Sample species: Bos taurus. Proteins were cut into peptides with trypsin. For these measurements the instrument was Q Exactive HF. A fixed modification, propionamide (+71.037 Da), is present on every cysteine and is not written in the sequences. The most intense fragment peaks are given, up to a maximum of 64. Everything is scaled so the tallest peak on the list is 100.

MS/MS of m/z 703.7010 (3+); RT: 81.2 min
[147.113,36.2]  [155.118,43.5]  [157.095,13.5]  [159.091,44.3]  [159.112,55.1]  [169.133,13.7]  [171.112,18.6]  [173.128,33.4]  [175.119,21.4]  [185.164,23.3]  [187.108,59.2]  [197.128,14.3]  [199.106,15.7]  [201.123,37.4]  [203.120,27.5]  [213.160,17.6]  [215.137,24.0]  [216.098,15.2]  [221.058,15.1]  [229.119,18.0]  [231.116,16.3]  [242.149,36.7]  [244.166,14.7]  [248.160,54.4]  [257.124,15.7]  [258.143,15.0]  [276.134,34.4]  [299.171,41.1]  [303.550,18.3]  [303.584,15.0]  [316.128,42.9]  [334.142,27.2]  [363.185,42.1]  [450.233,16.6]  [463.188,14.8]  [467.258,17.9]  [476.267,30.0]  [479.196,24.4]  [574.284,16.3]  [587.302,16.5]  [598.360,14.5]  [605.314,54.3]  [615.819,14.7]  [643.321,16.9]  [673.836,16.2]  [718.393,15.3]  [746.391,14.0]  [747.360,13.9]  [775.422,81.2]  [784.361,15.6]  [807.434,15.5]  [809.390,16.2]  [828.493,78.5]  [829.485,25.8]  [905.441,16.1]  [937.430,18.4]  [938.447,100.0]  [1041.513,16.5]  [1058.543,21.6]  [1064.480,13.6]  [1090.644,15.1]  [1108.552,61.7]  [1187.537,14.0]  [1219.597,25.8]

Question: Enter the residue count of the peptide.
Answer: Its length is 19 residues.

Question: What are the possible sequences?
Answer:
1. SVIQGLFQQGLM(+31.99)GIEIDTK | 0.90

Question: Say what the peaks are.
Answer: y1 at 147.113 | y2 at 248.160 | y3 at 363.185 | y4 at 476.267 | y5 at 605.314 | y6 at 718.393 | y7 at 775.422 | y8 at 938.447 | y10 at 1108.552 | y16++ at 905.441 | b2 at 187.108 | b6 at 598.360 | b10 at 1058.543 | y5-H2O at 587.302 | y11-NH3 at 1219.597 | y12-H2O++ at 673.836 | y13-H2O++ at 747.360 | b5-H2O at 467.258 | a2 at 159.112 | GL internal at 171.112 | VI-CO internal at 185.164 | ID-CO internal at 201.123 | VI internal at 213.160 | M(+31.99)G internal at 221.058 | ID internal at 229.119 | IQ internal at 242.149 | QQ internal at 257.124 | FQ internal at 276.134 | IQG internal at 299.171 | GLM(+31.99) internal at 334.142

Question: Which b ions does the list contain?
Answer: b2, b6 and b10.